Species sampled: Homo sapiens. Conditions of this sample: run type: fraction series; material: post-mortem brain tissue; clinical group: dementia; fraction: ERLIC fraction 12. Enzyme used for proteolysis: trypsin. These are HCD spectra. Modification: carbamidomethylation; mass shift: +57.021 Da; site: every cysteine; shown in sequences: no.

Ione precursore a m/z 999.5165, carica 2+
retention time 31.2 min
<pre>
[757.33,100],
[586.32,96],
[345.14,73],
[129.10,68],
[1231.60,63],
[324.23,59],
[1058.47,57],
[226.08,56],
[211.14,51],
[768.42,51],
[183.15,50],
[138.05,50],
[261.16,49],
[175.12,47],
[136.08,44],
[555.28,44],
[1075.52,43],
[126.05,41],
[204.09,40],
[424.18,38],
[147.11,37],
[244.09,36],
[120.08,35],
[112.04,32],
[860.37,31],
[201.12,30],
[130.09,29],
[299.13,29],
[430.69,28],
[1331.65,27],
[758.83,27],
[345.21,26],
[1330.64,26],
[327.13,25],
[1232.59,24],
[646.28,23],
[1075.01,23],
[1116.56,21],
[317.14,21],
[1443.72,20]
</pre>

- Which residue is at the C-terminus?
  Lysine, K.

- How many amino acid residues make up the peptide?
  Number of residues: 18.

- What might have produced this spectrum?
  (ac)-SNTPILVDGKDVMPEVNK - 99%

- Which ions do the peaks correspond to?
  y(1)-H2O = 129.10, y(1)-NH3 = 130.09, y(1) = 147.11, b(2)-H2O = 226.08, b(2) = 244.09, y(2) = 261.16, a(3) = 317.14, int. PIL = 324.23, b(3)-H2O = 327.13, b(3) = 345.14, b(4)-H2O = 424.18, b(5) = 555.28, y(5) = 586.32, y(10) = 1116.56, y(11) = 1231.60, y(12) = 1330.64, y(12) 13C = 1331.65

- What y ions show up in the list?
  y1, y2, y5, y10, y11 and y12.

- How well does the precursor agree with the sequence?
  m/z calculated: 999.5142. Resulting error: +2.3 ppm.

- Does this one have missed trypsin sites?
  1 left uncut: after K10.

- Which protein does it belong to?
  Glucose-6-phosphate isomerase (GPI, P06744), residues 107 to 124.